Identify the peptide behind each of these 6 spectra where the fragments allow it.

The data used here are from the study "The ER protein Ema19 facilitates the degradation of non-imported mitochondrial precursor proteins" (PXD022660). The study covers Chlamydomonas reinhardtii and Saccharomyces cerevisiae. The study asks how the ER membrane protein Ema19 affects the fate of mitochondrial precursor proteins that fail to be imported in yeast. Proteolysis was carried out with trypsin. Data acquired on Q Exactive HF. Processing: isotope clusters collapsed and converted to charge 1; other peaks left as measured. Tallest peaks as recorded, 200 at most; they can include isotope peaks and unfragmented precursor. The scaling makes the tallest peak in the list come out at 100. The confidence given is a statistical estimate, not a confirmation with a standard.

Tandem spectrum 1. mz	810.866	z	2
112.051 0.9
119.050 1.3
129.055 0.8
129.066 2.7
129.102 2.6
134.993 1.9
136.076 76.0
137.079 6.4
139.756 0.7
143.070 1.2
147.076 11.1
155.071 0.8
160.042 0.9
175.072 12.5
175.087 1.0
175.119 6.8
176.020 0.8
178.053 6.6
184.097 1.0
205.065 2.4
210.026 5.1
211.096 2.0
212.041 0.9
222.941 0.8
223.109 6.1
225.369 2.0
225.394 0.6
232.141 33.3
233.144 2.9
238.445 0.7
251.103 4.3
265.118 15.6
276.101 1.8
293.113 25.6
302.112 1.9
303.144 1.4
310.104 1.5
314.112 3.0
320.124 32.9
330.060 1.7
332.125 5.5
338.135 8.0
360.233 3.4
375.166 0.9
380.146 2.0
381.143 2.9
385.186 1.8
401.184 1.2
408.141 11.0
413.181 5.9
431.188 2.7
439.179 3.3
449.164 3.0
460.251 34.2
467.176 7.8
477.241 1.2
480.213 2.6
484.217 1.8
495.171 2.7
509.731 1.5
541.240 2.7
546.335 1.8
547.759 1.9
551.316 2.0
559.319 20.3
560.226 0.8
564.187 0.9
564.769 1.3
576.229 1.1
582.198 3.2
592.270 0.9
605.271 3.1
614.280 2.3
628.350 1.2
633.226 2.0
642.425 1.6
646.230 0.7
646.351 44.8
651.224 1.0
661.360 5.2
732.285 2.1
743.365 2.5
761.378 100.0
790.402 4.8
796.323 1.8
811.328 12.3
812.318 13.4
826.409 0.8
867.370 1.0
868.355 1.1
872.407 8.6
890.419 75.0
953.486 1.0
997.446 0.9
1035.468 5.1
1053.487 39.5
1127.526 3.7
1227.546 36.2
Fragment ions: none
Potential peptides: unidentified
Precursor neutral mass: 1619.717 Da

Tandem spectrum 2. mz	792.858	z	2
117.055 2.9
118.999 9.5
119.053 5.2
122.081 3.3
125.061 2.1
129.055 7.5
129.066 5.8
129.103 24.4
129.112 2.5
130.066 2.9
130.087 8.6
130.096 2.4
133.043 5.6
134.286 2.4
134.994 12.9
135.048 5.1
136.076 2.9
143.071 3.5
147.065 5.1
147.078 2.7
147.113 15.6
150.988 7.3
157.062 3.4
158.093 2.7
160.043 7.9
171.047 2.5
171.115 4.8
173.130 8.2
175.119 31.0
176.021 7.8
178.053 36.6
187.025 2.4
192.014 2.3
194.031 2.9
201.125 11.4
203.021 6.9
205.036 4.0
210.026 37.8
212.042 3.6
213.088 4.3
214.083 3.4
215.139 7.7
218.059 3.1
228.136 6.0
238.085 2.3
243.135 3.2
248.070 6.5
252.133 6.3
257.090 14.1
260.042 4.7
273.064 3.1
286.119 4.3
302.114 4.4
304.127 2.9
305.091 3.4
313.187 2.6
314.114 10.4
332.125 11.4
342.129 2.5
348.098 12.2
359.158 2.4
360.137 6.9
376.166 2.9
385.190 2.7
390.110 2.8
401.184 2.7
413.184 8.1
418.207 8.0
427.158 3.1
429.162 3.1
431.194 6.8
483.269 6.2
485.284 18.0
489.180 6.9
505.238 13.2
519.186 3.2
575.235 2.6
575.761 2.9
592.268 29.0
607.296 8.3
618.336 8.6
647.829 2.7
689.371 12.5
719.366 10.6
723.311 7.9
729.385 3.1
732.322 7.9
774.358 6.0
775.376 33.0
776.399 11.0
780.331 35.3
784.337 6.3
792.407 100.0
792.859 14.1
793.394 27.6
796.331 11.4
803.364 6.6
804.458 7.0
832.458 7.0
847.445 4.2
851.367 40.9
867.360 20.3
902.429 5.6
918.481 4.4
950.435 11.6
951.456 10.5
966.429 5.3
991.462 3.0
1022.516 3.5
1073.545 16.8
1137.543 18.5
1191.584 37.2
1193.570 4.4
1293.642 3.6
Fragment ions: none
Potential peptides: unassigned
Precursor neutral mass: 1583.701 Da

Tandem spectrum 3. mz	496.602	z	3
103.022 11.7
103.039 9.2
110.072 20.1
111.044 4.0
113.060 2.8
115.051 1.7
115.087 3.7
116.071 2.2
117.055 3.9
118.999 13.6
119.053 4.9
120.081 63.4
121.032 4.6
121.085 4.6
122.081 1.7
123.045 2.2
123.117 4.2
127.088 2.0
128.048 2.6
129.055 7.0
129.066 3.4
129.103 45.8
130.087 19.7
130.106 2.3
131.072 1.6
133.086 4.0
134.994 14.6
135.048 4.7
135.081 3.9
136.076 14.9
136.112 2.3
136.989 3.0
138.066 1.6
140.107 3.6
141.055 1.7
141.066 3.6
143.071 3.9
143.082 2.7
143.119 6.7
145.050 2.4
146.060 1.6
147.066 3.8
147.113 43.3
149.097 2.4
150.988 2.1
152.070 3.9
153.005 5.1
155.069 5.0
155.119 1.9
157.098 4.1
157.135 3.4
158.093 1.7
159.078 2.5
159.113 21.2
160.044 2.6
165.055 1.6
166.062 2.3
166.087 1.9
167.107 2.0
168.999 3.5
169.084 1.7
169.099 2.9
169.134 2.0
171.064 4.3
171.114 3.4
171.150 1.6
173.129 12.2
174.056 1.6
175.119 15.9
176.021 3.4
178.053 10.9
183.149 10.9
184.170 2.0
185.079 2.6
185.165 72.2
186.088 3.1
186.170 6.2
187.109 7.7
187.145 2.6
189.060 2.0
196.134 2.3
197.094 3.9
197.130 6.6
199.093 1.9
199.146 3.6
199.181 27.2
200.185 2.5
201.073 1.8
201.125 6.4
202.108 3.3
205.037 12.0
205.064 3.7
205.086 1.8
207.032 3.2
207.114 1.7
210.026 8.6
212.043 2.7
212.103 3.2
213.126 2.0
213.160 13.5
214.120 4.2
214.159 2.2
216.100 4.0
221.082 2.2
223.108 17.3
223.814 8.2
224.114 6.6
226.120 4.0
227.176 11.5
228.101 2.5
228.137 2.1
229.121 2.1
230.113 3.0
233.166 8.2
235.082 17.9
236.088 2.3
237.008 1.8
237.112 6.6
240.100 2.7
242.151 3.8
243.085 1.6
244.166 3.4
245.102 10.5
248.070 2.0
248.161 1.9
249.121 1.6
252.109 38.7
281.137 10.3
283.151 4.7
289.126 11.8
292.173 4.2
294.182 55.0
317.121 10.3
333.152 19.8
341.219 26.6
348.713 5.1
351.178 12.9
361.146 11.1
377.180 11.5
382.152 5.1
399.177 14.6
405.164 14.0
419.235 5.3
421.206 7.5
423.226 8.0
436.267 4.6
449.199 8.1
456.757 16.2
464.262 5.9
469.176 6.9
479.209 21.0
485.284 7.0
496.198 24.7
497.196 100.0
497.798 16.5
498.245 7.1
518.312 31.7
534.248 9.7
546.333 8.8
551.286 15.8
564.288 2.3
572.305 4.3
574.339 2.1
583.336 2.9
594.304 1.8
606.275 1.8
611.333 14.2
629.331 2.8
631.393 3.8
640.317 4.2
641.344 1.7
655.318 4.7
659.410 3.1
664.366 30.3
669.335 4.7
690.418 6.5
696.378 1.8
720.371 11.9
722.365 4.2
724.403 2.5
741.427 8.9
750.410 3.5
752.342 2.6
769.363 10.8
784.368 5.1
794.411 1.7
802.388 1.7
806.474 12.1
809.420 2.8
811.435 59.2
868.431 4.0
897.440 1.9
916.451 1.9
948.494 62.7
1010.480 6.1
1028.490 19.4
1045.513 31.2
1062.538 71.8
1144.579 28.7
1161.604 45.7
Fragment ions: none
Potential peptides: no reliable match
Precursor neutral mass: 1486.784 Da

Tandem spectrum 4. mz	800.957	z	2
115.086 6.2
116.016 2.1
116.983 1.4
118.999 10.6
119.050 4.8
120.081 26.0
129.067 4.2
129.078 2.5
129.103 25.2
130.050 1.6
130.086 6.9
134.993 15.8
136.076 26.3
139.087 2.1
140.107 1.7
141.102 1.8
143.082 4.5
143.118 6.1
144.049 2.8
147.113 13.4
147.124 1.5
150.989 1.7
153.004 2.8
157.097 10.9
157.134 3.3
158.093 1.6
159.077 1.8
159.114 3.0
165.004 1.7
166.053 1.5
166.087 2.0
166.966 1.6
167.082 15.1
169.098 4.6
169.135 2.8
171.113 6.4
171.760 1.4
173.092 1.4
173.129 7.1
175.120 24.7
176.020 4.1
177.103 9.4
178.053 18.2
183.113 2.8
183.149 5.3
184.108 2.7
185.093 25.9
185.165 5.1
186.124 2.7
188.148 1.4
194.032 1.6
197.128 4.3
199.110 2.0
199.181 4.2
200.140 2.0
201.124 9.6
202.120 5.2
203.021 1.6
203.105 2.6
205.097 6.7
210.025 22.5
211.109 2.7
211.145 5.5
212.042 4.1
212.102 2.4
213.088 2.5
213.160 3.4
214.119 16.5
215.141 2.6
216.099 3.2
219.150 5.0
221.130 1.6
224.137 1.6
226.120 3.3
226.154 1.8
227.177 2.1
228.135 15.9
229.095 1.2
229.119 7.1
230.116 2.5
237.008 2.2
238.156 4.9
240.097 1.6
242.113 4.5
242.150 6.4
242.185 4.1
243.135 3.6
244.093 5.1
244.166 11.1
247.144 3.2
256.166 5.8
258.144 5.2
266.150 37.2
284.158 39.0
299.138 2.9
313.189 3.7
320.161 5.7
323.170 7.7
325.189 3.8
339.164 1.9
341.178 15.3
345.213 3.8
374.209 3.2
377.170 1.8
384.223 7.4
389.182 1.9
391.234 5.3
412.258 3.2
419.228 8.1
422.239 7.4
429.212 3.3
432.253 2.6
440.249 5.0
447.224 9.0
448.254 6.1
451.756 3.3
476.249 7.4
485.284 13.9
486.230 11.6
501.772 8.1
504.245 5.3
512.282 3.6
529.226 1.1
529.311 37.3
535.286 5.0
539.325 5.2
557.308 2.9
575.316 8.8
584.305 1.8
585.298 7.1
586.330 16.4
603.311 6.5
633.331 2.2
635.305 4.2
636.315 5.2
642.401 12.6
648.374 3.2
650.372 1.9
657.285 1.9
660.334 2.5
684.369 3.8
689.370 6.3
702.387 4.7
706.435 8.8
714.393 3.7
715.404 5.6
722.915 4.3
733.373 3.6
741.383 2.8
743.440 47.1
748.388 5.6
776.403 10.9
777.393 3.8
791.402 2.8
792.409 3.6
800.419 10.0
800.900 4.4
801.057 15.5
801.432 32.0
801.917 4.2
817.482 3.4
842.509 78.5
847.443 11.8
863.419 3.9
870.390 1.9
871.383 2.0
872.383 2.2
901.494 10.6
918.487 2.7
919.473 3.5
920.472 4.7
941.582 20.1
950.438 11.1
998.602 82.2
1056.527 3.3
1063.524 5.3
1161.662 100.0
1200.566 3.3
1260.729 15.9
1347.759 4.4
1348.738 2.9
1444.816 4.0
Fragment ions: none
Potential peptides: no peptide assigned
Precursor neutral mass: 1599.899 Da

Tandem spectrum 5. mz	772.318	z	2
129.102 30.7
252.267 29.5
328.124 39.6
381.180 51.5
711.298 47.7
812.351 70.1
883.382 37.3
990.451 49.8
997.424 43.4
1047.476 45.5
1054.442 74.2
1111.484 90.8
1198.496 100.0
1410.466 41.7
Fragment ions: none
Potential peptides:
1) KEMRC(cam)C(cam)AC(cam)DGTR (prob. 0.60)
Precursor neutral mass: 1542.621 Da

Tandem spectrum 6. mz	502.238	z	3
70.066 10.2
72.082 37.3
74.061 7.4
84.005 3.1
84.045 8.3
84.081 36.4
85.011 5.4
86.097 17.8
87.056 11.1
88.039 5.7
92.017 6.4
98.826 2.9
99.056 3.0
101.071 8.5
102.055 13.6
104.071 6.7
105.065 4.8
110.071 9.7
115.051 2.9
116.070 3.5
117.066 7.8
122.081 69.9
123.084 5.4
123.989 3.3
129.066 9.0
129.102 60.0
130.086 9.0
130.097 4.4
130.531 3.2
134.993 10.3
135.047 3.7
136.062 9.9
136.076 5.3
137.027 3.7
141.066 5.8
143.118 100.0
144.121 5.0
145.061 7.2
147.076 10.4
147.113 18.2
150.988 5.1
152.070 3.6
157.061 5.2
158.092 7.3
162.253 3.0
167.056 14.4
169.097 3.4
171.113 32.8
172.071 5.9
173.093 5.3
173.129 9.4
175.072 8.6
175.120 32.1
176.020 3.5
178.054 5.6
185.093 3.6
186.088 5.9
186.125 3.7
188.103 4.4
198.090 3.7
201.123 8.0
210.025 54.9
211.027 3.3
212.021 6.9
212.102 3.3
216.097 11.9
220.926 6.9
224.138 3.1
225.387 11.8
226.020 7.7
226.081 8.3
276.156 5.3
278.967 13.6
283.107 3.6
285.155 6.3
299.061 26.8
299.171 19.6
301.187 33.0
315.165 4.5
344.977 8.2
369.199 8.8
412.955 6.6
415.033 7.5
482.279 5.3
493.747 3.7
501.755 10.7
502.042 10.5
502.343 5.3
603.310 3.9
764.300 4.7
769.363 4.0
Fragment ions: none
Potential peptides: no reliable match
Precursor neutral mass: 1503.692 Da